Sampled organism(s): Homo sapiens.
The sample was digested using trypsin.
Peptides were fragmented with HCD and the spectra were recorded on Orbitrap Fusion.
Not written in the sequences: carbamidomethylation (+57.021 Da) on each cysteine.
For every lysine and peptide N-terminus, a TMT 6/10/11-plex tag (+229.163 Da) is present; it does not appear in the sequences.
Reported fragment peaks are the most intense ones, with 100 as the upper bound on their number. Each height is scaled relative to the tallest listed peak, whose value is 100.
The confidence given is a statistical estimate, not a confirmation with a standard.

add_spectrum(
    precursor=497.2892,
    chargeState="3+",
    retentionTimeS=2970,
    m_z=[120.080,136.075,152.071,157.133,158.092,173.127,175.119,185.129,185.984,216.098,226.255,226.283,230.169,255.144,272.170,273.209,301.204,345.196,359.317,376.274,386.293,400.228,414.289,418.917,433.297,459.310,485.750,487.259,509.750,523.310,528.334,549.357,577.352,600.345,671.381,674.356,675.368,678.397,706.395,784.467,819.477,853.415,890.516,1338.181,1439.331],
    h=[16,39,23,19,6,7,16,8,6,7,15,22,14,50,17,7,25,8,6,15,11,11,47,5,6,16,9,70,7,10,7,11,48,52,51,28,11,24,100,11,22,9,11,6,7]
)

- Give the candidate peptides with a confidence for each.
  - AIYELAISQPR, probability 99%

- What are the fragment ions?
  {"136.075": "immonium Y", "157.133": "int(LA-CO)", "158.092": "y1-NH3", "175.119": "y1", "185.129": "int(LA)", "216.098": "int(SQ)", "230.169": "cleaved tag", "255.144": "y2-NH3", "272.170": "y2", "273.209": "a1", "301.204": "b1", "386.293": "a2", "400.228": "y3", "414.289": "b2", "487.259": "y4", "549.357": "a3", "577.352": "b3", "600.345": "y5", "671.381": "y6", "678.397": "a4", "706.395": "b4", "784.467": "y7", "819.477": "b5", "890.516": "b6"}

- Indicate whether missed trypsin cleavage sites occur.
  None.